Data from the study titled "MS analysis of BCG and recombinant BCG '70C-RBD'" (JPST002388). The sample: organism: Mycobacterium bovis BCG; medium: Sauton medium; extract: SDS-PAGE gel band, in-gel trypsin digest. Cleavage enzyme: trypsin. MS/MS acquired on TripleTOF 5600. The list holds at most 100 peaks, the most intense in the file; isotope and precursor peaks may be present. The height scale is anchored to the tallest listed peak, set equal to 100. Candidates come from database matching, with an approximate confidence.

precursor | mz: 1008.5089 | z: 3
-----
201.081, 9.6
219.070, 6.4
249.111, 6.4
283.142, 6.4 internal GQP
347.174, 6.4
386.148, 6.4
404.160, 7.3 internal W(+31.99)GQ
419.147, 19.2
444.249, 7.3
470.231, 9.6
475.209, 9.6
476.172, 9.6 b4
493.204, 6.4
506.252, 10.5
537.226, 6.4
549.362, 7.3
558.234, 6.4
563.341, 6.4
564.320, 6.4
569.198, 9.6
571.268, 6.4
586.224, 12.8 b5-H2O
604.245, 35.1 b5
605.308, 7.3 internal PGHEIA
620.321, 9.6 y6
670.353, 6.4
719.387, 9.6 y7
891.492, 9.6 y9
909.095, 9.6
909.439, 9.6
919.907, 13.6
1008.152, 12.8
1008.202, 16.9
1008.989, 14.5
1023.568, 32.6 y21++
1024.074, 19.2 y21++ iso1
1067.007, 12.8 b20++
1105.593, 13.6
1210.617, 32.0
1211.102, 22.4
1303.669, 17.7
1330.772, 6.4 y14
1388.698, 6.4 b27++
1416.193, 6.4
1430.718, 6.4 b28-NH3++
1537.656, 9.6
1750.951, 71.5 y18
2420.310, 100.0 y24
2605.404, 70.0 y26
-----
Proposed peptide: AEW(+31.99)GQPNYPVVPGHEIAGVVTAVGSEVTK
Probability: 35%
Precursor neutral mass: 3022.505 Da